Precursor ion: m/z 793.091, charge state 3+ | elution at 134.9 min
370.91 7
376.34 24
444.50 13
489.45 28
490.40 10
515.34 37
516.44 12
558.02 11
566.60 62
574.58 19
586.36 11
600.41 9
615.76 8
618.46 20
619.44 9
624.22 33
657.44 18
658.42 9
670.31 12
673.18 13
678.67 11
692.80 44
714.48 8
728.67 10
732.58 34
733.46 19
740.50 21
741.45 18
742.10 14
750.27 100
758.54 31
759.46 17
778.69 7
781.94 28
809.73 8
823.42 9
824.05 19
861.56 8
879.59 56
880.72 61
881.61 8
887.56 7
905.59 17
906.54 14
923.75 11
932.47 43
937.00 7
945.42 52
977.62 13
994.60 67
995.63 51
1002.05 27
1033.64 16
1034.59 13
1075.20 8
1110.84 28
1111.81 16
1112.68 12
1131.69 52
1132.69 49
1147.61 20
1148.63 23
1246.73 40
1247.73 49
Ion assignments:
ion	m/z
y1 +K[TMT6plex]	376.34
y2 +L	489.45
y3 +E	618.46
y4 +N	732.58
y5 +F	879.59
y6 +D	994.60
y7 +H	1131.69
y7++	566.60
y9++ +NV	673.18
y14++	932.47
b3 +[TMT6plex]-GLD	515.34
b4 +A	586.36
b5 +A	657.44
b6 +T	758.54
b7 +F	905.59
b8 +Q	1033.64
b9 +N	1147.61
b10 +V	1246.73
b10++	624.22
b11++ +H	692.80
b12++ +D	750.27
b13++ +F	823.42
b14++ +N	880.72
b15++ +E	945.42
y3-H2O	600.41
y4-H2O	714.48
y5-H2O	861.56
y6-NH3	977.62
b6-H2O	740.50
b9++ or y12+++	574.58
y2 isotope	490.40
b3 isotope	516.44
y3 isotope	619.44
b5 isotope	658.42
y4 isotope	733.46
b6 isotope	759.46
y6 isotope	995.63
b8 isotope	1034.59
Peptide candidates:
1) [TMT6plex]-GLDAATFQNVHDFNELK[TMT6plex]: 99%
Modifications: a TMT 6/10/11-plex tag on the N-terminus and a TMT 6/10/11-plex tag on K17
Chemical formula: C101[13C]8H167N25[15N]2O32
Monoisotopic mass: 2376.2480 Da
Intensity explained: 72%
Bonds covered: 14 of 16
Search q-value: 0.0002
Protein match: Centrosome and spindle pole-associated protein 1 (CSPP1, Q1MSJ5)
Order not fixed by the main ion series: G1-D3

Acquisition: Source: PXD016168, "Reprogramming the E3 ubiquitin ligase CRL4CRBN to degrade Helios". The sample comes from Homo sapiens. The sample: run type: fraction series; strain: Jurkat; material: cells; health: T-cell acute lymphoblastic leukemia cell line; time: 4 hours; tmt channels: vehicle (DMSO) x3, ALV1 1 µM, ALV2 1 µM; fraction: 22. Proteins were cut into peptides with trypsin. MS instrument: Orbitrap Fusion Lumos | fragmentation: CID. Fragments were measured at unit resolution, so match them within 0.5 m/z.